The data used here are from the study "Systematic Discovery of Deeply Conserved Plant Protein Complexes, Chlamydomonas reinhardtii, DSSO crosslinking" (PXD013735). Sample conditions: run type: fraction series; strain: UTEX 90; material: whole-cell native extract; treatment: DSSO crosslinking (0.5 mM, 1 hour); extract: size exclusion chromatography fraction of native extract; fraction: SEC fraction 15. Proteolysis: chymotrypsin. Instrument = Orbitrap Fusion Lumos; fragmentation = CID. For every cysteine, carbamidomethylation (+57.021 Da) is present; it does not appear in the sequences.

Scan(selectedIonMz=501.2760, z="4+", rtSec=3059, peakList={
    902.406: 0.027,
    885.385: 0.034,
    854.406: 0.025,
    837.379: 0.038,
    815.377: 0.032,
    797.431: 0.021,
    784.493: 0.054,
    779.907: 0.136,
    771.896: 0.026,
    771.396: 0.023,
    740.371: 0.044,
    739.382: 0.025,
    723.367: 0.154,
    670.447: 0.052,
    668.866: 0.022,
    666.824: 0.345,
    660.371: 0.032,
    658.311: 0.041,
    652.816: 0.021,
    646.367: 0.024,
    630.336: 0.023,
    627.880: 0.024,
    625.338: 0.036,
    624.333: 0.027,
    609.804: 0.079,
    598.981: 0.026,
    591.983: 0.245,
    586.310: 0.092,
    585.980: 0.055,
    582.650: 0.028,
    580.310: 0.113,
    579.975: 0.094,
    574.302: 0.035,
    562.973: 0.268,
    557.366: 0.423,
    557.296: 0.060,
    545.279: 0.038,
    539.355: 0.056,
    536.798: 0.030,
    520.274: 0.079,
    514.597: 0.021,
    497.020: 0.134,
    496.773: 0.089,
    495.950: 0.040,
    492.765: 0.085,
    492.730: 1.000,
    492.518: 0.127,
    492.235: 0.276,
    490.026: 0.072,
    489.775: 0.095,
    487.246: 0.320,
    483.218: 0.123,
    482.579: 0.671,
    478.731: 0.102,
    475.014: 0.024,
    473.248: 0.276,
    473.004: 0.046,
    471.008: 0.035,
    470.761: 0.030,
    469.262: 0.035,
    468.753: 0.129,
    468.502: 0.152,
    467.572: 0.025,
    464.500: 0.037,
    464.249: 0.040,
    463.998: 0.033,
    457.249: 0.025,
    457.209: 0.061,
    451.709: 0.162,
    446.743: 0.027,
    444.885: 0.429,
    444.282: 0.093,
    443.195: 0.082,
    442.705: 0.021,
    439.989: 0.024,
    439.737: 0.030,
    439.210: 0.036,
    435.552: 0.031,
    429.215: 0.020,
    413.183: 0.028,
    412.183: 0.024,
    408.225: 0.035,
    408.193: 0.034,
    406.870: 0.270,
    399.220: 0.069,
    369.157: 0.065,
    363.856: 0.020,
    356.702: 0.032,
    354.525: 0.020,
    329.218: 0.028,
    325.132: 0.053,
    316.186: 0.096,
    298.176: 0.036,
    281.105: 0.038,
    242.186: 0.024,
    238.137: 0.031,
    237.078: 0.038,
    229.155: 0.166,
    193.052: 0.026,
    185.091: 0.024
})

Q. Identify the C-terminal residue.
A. Leucine or isoleucine, L/I.

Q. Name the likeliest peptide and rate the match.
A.
#1 RGARRDETFENIIKSPL 0.99

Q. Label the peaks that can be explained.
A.
ion	m/z
int(SP)	185.091
y2	229.155
b6 3+	238.137
int(IK)	242.186
y3-H2O	298.176
y3	316.186
int(IKS)	329.218
b6 2+	356.702
b9 3+	363.856
b10 3+	406.870
y4	444.282
b11 3+	444.885
b12 3+	482.579
prec-H2O 4+	496.773
prec-NH3 4+	497.020
b13 3+	520.274
y5-H2O	539.355
b9 2+	545.279
y5	557.366
b14 3+	562.973
b15 3+	591.983
b10 2+	609.804
b16 3+	624.333
b11-NH3 2+	658.311
b11 2+	666.824
y6	670.447
b12 2+	723.367
b13-NH3 2+	771.396
b13-NH3 2+ M+1	771.896
b13 2+	779.907
y7	784.493

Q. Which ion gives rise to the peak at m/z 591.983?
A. The ion b15 3+ gives the peak at m/z 591.983; it corresponds to the first 15 residues (RGARRDETFENIIKS), charge 3+.

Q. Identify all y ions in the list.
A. y2, y3, y4, y5, y6 and y7.

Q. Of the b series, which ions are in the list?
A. b6, b9, b10, b11, b12, b13, b14, b15 and b16.

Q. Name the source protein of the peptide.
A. Phototropin (PHOT, Q8LPD9), residues 653 to 669.